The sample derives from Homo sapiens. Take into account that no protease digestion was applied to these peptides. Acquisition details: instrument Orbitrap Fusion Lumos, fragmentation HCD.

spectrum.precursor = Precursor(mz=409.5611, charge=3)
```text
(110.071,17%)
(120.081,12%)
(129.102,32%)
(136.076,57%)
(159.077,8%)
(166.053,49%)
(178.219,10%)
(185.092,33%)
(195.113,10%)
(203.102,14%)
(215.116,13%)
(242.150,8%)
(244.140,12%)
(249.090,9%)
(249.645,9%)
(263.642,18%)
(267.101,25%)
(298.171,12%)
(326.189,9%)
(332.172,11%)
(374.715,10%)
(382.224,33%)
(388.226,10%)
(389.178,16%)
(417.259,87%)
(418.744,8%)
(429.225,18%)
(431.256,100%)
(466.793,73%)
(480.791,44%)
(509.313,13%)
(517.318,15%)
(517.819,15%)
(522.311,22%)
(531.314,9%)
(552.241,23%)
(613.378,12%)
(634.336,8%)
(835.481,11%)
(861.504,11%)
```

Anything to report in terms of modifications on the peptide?
Yes - oxidation on M11.

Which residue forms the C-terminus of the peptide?
It is methionine (M).

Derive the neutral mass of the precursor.
(m/z − 1.00728) × 3 = 1225.661 Da.

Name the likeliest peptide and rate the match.
  RPRGPSPLVTM(ox): high, 99%

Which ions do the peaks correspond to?
166.053 y1
203.102 y2-CH4SO
249.090 y2-H2O
267.101 y2
326.189 b6²⁺
374.715 b7²⁺
388.226 prec-CH4SO³⁺
431.256 b8²⁺
480.791 b9²⁺
522.311 b10-H2O²⁺
531.314 b10²⁺
634.336 b6-NH3
861.504 b8